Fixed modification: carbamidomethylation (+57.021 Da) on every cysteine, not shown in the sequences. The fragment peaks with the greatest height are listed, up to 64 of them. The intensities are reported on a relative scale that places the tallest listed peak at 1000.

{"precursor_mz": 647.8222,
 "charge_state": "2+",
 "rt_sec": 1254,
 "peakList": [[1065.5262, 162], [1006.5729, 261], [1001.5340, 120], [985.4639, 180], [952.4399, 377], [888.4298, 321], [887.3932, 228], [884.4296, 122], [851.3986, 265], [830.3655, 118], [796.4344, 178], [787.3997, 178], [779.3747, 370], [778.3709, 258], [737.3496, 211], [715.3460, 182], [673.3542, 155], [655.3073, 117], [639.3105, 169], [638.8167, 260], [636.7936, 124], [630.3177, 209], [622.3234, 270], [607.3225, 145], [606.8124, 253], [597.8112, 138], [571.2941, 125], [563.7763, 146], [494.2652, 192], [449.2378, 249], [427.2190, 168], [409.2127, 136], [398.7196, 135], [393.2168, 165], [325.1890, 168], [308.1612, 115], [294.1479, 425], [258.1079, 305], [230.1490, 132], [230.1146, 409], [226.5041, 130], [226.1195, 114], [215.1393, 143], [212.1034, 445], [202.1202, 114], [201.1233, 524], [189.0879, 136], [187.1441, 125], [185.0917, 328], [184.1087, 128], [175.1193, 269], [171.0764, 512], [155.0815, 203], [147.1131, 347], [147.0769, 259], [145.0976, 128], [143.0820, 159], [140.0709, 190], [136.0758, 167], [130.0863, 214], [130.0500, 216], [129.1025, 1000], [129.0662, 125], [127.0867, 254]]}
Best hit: QTITNDGATVM(ox)K
Posterior probability: 99%
Competing matches: none
PTMs: oxidation on M11 | Theoretical neutral mass: 1293.6235 Da | Precursor mass error: +4.9 ppm | Matched intensity: 42% | Cleavages seen: 9 of 11 | Neutral mass: 1293.630 Da | Stretches of unproven order: Q1-T2, G7-A8
Explained peaks:
147.1131  y(1) +K
294.1479  y(2) +M(ox)
393.2168  y(3) +V
494.2652  y(4) +T
622.3234  y(6) +GA
737.3496  y(7) +D
851.3986  y(8) +N
952.4399  y(9) +T
1065.5262  y(10) +I
230.1146  b(2) +QT
129.1025  y(1)-H2O
130.0863  y(1)-NH3
230.1490  y(2)-CH4SO
673.3542  y(7)-CH4SO
787.3997  y(8)-CH4SO
1001.5340  y(10)-CH4SO
212.1034  b(2)-H2O
325.1890  b(3)-H2O
427.2190  b(4)-NH3
655.3073  b(6)-H2O
202.1202  a(2)
638.8167  precursor-H2O²⁺
639.3105  precursor-NH3²⁺

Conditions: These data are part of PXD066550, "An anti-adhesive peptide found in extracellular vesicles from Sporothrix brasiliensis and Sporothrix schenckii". Species: Sporothrix sp. The digest was prepared with trypsin. Instrument: Orbitrap Exploris 480, HCD.